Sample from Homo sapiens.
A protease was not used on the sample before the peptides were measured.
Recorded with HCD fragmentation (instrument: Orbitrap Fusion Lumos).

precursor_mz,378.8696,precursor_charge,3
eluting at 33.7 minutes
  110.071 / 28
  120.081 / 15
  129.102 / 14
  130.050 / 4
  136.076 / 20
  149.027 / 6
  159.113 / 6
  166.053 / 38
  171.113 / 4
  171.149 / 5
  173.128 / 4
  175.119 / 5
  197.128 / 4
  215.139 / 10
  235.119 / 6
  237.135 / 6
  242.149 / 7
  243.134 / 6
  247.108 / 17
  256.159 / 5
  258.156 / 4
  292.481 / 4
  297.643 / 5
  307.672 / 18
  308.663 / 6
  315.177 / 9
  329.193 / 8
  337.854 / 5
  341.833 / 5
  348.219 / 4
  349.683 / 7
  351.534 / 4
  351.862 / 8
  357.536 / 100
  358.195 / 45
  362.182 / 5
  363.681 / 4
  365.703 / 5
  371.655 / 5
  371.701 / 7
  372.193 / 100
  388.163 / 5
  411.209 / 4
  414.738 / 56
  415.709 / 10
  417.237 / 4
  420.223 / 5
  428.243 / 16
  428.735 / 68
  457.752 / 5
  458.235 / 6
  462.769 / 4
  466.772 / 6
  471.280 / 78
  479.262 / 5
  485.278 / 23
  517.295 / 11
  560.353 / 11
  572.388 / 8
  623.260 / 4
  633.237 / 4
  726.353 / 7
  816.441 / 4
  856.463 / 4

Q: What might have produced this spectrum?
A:
* RTAERELLM(+15.99) [99%]

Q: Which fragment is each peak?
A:
mz,ion
166.053,y1 +M(+15.99)
258.156,b2 +RT
329.193,b3 +A
458.235,b4 +E
307.672,b5^2 +R
372.193,b6^2 +E
856.463,b7 +L
428.735,b7^2
485.278,b8^2 +L
215.139,y2-CH4SO
726.353,b6-NH3
363.681,b6-NH3^2
420.223,b7-NH3^2
357.536,precursor-CH4SO^3